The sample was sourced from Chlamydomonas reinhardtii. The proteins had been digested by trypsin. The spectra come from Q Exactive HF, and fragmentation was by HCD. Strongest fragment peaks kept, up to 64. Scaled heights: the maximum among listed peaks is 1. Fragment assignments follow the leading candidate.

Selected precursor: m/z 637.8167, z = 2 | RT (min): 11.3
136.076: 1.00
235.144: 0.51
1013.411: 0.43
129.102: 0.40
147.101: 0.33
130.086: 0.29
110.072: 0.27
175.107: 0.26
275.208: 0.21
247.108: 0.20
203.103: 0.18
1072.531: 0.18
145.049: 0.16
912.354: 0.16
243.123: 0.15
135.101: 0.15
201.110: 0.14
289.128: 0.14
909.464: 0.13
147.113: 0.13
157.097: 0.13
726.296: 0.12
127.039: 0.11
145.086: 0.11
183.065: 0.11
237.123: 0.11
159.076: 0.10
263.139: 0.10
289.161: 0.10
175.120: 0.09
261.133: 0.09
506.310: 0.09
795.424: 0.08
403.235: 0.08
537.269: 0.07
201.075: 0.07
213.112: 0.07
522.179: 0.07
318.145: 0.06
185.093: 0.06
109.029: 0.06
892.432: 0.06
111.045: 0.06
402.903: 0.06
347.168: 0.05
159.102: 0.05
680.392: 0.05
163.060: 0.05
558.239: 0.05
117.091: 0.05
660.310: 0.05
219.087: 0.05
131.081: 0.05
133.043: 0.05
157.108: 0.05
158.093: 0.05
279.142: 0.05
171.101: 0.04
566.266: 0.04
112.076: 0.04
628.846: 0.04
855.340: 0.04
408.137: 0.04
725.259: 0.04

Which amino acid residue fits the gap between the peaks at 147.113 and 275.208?
They sit 128.095 apart, and that matches lysine (K) (residue mass 128.095).

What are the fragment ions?
147.11 y1; 275.21 y2; 680.39 y5; 795.42 y6; 909.46 y7; 1072.53 y8; 203.10 b2; 129.10 y1-H2O; 130.09 y1-NH3; 892.43 y7-NH3; 185.09 b2-H2O; 175.11 a2; 408.14 int(DEY); 522.18 int(YNDE); 136.08 imm(Y)

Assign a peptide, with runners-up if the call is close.
TTYNDEYIKK
ID confidence: firm, 99%
Another precursor seems to contribute: YVTGEC(+57.02)NYGGR [z=2] - 175.12 y1; 263.14 b2; 289.16 y3; 566.27 y5; 726.30 y6; 855.34 y7; 1013.41 y9